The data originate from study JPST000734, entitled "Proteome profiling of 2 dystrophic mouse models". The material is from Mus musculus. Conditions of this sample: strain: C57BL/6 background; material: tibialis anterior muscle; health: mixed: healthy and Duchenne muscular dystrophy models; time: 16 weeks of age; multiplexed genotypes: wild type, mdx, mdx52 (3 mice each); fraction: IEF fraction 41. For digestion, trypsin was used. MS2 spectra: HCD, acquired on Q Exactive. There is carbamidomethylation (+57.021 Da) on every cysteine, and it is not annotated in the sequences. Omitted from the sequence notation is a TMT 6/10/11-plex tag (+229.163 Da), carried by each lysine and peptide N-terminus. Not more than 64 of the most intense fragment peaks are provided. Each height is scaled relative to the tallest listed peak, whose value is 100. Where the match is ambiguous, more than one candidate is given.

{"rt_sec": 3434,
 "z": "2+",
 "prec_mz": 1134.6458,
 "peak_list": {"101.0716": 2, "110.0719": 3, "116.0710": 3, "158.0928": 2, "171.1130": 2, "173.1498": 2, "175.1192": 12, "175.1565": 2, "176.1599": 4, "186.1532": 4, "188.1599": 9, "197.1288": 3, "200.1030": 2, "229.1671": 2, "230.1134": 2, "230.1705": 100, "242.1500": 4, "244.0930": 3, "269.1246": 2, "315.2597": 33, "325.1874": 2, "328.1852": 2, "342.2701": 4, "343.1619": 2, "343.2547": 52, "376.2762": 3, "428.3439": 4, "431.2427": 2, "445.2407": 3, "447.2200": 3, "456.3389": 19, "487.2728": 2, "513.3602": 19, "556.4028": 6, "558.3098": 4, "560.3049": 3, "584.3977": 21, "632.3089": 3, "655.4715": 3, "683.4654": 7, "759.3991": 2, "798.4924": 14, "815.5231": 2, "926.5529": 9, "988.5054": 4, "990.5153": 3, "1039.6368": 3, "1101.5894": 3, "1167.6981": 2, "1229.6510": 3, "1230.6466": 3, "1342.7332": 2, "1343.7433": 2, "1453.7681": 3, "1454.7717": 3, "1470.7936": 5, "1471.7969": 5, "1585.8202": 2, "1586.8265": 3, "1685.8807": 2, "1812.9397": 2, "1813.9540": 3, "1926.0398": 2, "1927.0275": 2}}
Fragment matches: 175.12 = y1 +R, 447.22 = y3 +E(me)E, 560.30 = y4 +L, 759.40 = y6 +AQ, 988.51 = y8 +TQ, 1101.59 = y9 +L, 1229.65 = y10 +Q, 1342.73 = y11 +I, 1470.79 = y12 +Q, 1585.82 = y13 +D, 1812.94 = y16 +GAV, 1926.04 = y17 +I, 343.25 = b1 +I, 456.34 = b2 +I, 513.36 = b3 +G, 584.40 = b4 +A, 683.47 = b5 +V, 798.49 = b6 +D, 926.55 = b7 +Q, 1039.64 = b8 +I, 1167.70 = b9 +Q, 158.09 = y1-NH3, 1453.77 = y12-NH3, 315.26 = a1, 428.34 = a2, 556.40 = a4, 655.47 = a5, 171.11 = IG internal, 200.10 = QA internal, 230.11 = TQ internal, 242.15 = QI internal, 244.09 = DQ internal, 343.16 = VDQ internal, 101.07 = Imm-Q, 230.17 = whole tag, 1230.65 = y10 isotope, 1343.74 = y11 isotope, 1454.77 = y12-NH3 isotope, 1471.80 = y12 isotope, 1586.83 = y13 isotope, 1813.95 = y16 isotope, 1927.03 = y17 isotope
Shortlist:
1. IIGAVDQIQLTQAQLE(me)ER - low, 45%
2. IIGAVDQIQLTQAQLEE(me)R - low, 45%
The doubt is over which residue is modified.
Protein's organism: Mus musculus